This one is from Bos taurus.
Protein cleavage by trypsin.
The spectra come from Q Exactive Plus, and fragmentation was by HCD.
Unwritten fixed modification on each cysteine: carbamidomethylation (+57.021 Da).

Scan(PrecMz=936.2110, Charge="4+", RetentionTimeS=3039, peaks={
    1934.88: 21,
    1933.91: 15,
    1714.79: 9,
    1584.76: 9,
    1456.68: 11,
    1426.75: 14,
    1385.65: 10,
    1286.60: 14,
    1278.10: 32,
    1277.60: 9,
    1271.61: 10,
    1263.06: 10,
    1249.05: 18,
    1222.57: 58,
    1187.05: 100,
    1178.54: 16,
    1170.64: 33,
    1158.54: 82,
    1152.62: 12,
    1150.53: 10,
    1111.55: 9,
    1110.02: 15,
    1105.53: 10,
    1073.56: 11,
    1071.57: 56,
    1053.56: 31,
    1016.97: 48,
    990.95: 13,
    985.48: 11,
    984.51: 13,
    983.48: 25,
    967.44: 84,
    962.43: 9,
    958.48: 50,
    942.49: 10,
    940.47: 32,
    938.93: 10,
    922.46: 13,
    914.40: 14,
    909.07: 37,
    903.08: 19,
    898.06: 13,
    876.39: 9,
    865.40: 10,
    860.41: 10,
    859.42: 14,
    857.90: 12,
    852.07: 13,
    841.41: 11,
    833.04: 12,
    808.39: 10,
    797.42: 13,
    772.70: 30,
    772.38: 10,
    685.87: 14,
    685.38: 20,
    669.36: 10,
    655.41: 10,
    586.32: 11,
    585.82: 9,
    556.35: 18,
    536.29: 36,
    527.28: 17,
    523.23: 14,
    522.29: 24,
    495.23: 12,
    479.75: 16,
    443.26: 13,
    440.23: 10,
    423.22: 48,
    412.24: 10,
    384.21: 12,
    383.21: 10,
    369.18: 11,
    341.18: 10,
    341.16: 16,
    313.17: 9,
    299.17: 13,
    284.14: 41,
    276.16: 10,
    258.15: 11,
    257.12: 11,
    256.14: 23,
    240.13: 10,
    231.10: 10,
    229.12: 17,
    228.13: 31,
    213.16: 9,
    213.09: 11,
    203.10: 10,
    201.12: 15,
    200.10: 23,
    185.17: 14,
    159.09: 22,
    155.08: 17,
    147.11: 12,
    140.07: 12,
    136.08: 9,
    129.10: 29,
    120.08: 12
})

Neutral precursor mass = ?
It is 3740.815 Da, since (m/z − 1.00728) × 4 gives that value.

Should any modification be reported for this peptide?
No reportable modification.

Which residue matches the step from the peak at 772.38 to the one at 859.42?
Observed 87.04, residue mass 87.03, matched to serine (S).

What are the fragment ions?
120.08: imm F | 129.10: y1-H2O | 136.08: imm Y | 147.11: y1 | 155.08: int. GP | 159.09: imm W | 185.17: int. VL-CO | 200.10: int. QA | 201.12: int. VE-CO | 203.10: a2 | 213.09: b2-H2O | 213.16: int. VL | 228.13: int. VQ | 229.12: int. VE | 231.10: b2 | 256.14: int. PW-CO | 257.12: int. QAG | 258.15: y2-H2O | 276.16: y2 | 284.14: int. PW | 299.17: int. VQA | 341.16: int. GPW | 369.18: b4-H2O | 383.21: int. PWV | 423.22: y3 | 440.23: int. GPWV | 479.75: b10(2+) | 522.29: y4 | 527.28: b11-H2O(2+) | 536.29: b11(2+) | 585.82: b12(2+) | 586.32: b12(2+)+i | 669.36: y5 | 772.38: b8 | 772.70: y19(3+) | 797.42: y6 | 841.41: b9-H2O | 859.42: b9 | 938.93: y15(2+) | 940.47: b10-H2O | 958.48: b10 | 967.44: y16(2+) | 983.48: y8 | 1016.97: y17(2+) | 1053.56: b11-H2O | 1071.57: b11 | 1110.02: y18(2+) | 1152.62: b12-H2O | 1158.54: y19(2+) | 1170.64: b12 | 1178.54: y20-NH3(2+) | 1187.05: y20(2+) | 1222.57: y21(2+) | 1271.61: y10 | 1277.60: y22-H2O(2+) | 1278.10: y22-NH3(2+) | 1286.60: y22(2+) | 1385.65: y11 | 1426.75: b15 | 1456.68: y12 | 1584.76: y13

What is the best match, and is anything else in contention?
ETGVEKAGSVLVQAGPWVGYEQANCKGEQFVFEK 99%